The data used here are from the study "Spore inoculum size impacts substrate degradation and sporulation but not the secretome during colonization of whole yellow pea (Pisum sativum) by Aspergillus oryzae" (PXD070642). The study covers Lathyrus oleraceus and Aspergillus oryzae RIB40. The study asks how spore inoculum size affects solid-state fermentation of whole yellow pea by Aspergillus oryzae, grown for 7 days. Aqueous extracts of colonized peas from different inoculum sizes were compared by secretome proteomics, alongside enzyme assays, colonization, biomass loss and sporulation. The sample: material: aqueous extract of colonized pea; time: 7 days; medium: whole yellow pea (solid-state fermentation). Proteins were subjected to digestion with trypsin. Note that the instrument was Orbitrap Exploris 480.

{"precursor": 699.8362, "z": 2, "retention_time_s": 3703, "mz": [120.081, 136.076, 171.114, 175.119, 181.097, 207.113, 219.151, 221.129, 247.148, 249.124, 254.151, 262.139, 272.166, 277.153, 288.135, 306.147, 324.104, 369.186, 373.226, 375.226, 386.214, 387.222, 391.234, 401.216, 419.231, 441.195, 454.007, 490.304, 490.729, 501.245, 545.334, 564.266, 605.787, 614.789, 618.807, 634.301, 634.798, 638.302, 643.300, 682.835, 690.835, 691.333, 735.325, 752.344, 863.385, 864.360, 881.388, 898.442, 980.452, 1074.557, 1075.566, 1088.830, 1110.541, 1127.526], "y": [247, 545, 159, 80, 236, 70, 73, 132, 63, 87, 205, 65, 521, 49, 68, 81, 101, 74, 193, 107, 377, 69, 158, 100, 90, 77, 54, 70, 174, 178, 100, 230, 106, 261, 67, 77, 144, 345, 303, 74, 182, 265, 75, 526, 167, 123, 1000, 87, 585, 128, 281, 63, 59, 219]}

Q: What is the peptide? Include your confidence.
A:
1. LGTFVENHDNPR, probability 99%

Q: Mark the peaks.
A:
  120.08 F immonium
  171.11 b_2
  175.12 y_1
  221.13 int(TF-CO)
  249.12 int(TF)
  254.15 b_3-H2O
  272.17 b_3
  288.14 int(GTF-H2O)
  306.15 int(GTF)
  369.19 y_3-NH3
  386.21 y_3
  391.23 a_4
  401.22 b_4-H2O
  419.23 b_4
  441.20 y_7²⁺
  490.73 y_8²⁺
  501.25 y_4
  564.27 b_10²⁺
  605.79 y_10-H2O²⁺
  614.79 y_10²⁺
  634.30 y_11-H2O²⁺
  638.30 y_5
  643.30 y_11²⁺
  690.84 precursor-H2O²⁺
  691.33 precursor-NH3²⁺
  735.33 y_6-NH3
  752.34 y_6
  863.39 y_7-H2O
  864.36 y_7-NH3
  881.39 y_7
  898.44 b_8
  980.45 y_8
  1127.53 b_10

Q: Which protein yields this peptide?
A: Alpha-amylase A type-1/2 (amy1, P0C1B3, Aspergillus oryzae), residues 310 to 321 (other genes whose proteins hold it: 1).

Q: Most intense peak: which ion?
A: It is y_7 at m/z 881.388: the last 7 residues (ENHDNPR), charge 1+.

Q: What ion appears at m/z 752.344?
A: The ion y_6 accounts for m/z 752.344: the last 6 residues (NHDNPR), charge 1+.

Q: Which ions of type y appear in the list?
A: y1, y3, y4, y5, y6, y7, y8, y10 and y11.